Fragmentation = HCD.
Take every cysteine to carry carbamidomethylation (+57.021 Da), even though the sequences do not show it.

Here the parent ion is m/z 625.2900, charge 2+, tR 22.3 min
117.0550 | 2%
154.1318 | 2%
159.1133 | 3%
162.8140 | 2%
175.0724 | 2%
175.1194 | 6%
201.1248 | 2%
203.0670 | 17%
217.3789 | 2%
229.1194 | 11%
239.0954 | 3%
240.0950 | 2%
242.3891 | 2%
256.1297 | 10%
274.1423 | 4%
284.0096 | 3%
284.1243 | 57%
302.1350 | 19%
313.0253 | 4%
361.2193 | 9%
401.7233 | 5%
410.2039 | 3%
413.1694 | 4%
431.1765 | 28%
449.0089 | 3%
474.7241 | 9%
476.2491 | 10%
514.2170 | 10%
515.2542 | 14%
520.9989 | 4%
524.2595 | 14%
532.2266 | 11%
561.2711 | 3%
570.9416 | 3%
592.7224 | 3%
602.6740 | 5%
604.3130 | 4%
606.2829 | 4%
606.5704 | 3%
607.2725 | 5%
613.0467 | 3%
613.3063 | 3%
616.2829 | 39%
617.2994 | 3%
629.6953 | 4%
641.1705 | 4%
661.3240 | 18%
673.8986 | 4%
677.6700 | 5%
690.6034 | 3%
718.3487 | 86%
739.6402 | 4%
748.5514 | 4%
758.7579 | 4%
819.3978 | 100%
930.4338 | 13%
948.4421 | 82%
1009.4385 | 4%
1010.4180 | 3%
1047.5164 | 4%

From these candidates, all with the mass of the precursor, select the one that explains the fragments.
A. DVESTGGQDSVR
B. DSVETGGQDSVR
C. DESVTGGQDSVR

Final answer: B, DSVETGGQDSVR.

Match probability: 0.99
Ions assigned: 175.0724 is a2, 175.1194 is y1, 201.1248 is VE-CO internal, 203.0670 is b2, 229.1194 is VE internal, 274.1423 is a3, 284.1243 is b3-H2O, 302.1350 is b3, 361.2193 is y3, 410.2039 is y8++, 413.1694 is b4-H2O, 431.1765 is b4, 474.7241 is y9++, 476.2491 is y4, 514.2170 is b5-H2O, 515.2542 is y10-H2O++, 524.2595 is y10++, 532.2266 is b5, 604.3130 is y5, 616.2829 is p-H2O++, 661.3240 is y6, 718.3487 is y7, 819.3978 is y8, 930.4338 is y9-H2O, 948.4421 is y9, 1047.5164 is y10